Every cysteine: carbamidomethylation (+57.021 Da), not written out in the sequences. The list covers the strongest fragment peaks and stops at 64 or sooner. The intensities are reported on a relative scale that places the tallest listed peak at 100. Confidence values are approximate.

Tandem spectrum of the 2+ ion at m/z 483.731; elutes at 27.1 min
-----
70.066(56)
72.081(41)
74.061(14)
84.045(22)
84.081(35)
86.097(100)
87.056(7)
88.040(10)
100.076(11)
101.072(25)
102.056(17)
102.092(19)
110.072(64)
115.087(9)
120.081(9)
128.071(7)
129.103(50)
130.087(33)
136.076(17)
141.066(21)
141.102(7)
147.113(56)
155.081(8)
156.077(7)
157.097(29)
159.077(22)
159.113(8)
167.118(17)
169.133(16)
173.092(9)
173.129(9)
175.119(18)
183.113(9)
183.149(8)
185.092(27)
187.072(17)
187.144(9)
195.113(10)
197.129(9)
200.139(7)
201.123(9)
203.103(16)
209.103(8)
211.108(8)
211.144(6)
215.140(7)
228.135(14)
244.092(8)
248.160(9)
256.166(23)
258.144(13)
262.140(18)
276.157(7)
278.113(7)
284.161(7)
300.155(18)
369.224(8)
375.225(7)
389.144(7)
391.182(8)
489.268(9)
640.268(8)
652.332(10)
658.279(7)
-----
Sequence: ADQYNLDK [secure, 99%]
Mods: none; Calculated monoisotopic mass: 965.4454 Da; Explained intensity: 39%; Backbone bonds with an ion: 6 of 7; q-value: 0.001; From protein: Protein FAM76A (CELE_K04F10.7, O44772); Protein positions: 254-261
Fragment ions: 86.097 [Imm-L/I], 147.113 [y1], 129.103 [y1-H2O], 84.081 [Imm-K-NH3], 130.087 [y1-NH3], 101.072 [Imm-Q], 159.077 [a2], 84.045 [Imm-Q-NH3], 262.140 [y2], 187.072 [b2], 136.076 [Imm-Y], 652.332 [y5], 88.040 [Imm-D], 489.268 [y4], 375.225 [y3], 87.056 [Imm-N]

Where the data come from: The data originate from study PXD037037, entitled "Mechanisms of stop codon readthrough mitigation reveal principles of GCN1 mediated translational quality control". Organisms in this study: Caenorhabditis elegans and Homo sapiens. The digest was prepared with trypsin. These are HCD spectra acquired on Q Exactive HF.